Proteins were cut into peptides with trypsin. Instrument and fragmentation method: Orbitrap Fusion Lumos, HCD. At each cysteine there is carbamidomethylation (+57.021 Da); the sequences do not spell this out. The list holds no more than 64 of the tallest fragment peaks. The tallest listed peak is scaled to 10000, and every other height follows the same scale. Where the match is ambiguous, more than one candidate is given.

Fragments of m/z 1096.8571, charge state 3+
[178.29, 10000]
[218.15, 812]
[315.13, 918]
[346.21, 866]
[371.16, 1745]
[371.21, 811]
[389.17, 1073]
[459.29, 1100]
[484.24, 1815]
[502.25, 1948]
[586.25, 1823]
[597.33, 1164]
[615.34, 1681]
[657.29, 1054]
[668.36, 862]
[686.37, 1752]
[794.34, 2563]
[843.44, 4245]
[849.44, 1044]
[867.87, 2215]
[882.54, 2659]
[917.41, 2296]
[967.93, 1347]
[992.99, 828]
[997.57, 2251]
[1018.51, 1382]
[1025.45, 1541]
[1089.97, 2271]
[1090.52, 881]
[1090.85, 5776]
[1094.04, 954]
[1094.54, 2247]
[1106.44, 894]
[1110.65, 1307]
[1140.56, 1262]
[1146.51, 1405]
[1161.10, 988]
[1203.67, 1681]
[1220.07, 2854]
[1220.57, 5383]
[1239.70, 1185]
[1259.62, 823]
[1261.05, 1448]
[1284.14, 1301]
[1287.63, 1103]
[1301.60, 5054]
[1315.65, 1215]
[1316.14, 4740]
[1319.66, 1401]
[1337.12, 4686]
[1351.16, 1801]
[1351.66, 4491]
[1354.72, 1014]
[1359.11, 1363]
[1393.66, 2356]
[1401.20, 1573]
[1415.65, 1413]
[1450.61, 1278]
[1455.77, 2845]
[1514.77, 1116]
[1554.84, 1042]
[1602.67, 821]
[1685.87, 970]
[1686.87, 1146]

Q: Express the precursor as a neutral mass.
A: 3287.549 Da, obtained as 3 × (m/z − 1.00728).

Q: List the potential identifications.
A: [-17.0265]-QALENGDEEHGTSVHFVTDELDGGPVILQAK [fairly confident, 90%]

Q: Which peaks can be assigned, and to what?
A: {"p-H2O³⁺": 1090.85, "y14": 1455.77, "y9": 882.54, "b15²⁺": 794.34, "b17²⁺": 917.41, "b20²⁺": 1089.97, "y10": 997.57, "b16²⁺": 867.87, "b19²⁺": 1025.45, "b24²⁺": 1261.05, "b27²⁺": 1415.65, "b21²⁺": 1146.51, "b26²⁺": 1359.11, "b18²⁺": 967.93, "y11": 1110.65, "b14": 1450.61, "y12": 1239.70, "y4": 459.29, "y15": 1554.84, "y13": 1354.72, "b10": 1106.44, "y3": 346.21, "y2": 218.15}